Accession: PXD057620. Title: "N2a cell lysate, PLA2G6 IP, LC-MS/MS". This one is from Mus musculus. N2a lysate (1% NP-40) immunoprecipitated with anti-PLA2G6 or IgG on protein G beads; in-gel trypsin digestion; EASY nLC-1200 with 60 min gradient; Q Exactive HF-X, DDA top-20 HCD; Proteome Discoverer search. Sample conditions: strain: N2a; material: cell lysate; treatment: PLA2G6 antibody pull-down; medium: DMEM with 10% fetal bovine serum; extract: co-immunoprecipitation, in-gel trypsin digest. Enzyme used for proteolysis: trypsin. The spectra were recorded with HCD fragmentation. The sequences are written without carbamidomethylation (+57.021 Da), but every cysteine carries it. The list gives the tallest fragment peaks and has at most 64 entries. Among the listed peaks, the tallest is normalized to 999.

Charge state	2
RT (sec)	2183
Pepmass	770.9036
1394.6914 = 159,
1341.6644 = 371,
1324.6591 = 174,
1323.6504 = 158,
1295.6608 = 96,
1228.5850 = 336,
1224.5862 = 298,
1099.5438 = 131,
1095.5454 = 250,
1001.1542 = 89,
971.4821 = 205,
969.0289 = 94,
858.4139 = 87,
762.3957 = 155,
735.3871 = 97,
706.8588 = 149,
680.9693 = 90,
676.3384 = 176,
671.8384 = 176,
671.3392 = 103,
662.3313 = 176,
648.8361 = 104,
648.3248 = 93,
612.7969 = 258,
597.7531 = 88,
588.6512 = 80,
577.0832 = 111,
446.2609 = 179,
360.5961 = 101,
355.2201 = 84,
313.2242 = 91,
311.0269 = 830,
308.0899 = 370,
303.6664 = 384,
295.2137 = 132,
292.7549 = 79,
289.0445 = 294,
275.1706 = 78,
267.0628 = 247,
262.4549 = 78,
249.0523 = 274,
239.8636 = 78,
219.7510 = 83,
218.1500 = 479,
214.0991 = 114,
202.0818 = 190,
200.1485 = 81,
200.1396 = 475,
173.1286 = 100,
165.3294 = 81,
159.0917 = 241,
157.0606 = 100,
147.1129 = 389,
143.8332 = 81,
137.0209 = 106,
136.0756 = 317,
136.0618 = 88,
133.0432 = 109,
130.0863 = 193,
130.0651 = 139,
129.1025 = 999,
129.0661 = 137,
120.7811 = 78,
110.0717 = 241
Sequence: AKLEQLFQDEVAK plus a sodium ion in place of a proton (+21.982 Da), site not determined (highly likely, 90%)
From protein: Plectin (Plec, Q9QXS1)
Position in protein: 2659-2671
Measured neutral mass: 1539.793 Da
Ions assigned: 147.11 y1 +K | 218.15 y2 +A | 446.26 y4 +EV | 971.48 y8 | 1099.54 y9 +Q | 1228.59 y10 +E | 1341.66 y11 +L | 671.34 y11²⁺ | 735.39 y12²⁺ +K | 200.14 b2 +AK | 313.22 b3 +L | 1095.55 b9 | 1224.59 b10 +E | 612.80 b10²⁺ | 1323.65 b11 +V | 662.33 b11²⁺ | 1394.69 b12 +A | 129.10 y1-H2O | 130.09 y1-NH3 | 295.21 b3-H2O | 1295.66 a11 | 762.40 parent-NH3²⁺ | 1324.66 b11+i